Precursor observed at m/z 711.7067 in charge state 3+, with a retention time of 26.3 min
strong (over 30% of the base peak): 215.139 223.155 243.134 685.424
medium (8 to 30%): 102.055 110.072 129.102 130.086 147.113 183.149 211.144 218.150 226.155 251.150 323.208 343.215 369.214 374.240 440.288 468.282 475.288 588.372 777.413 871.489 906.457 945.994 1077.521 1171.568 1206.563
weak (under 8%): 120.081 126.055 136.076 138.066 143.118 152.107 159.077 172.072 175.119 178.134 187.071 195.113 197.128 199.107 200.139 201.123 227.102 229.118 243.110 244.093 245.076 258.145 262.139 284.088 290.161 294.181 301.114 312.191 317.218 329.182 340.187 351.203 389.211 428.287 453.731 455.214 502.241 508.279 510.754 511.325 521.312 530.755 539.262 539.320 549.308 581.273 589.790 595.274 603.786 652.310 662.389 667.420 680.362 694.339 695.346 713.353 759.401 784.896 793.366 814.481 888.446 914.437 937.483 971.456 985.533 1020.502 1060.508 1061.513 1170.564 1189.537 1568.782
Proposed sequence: LEPPKPELDENGEPLTGVAK 0.80; else LEPPKPEDLENGEPLTGVAK 0.20
Measured neutral mass: 2132.098 Da
Fragment matches for the first candidate: 147.11 = y(1), 218.15 = y(2), 317.22 = y(3), 374.24 = y(4), 475.29 = y(5), 588.37 = y(6), 685.42 = y(7), 343.22 = y(7)^2, 871.49 = y(9), 985.53 = y(10), 1568.78 = y(15), 784.90 = y(15)^2, 945.99 = y(18)^2, 243.13 = b(2), 340.19 = b(3), 662.39 = b(6), 129.10 = y(1)-H2O, 130.09 = y(1)-NH3, 200.14 = y(2)-H2O, 201.12 = y(2)-NH3, 667.42 = y(7)-H2O, 937.48 = y(18)-NH3^2, 215.14 = a(2), 312.19 = a(3), 159.08 = int(TG), 172.07 = int(NG), 183.15 = int(PL-CO), 187.07 = int(GE), 195.11 = int(PP), 199.11 = int(EP-CO), 211.14 = int(PL), 226.16 = int(PK), 227.10 = int(EP), 229.12 = int(LD), 244.09 = int(EN), 245.08 = int(DE), 258.15 = int(TGV), 301.11 = int(ENG), 323.21 = int(PPK), 329.18 = int(TGVA), 369.21 = int(PLTG), 455.21 = int(PELD), 468.28 = int(KPEL), 539.32 = int(PLTGVA), 549.31 = int(PPKPE), 680.36 = int(PKPELD), 102.06 = immonium E
Further peaks fit a co-eluting peptide: HITVFEGEFVDK, 2+, precursor 710.86. Ions: 251.15 = b(2), 262.14 = y(2), 508.28 = y(4), 694.34 = y(6), 1060.51 = b(9), 1170.56 = y(10)

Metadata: The material is from Methylomonas sp. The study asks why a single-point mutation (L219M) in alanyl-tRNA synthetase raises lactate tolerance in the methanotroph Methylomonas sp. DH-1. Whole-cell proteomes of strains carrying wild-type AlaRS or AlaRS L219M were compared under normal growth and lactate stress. Digestion of the proteins employed trypsin. Recorded with HCD fragmentation (instrument: Q Exactive Plus).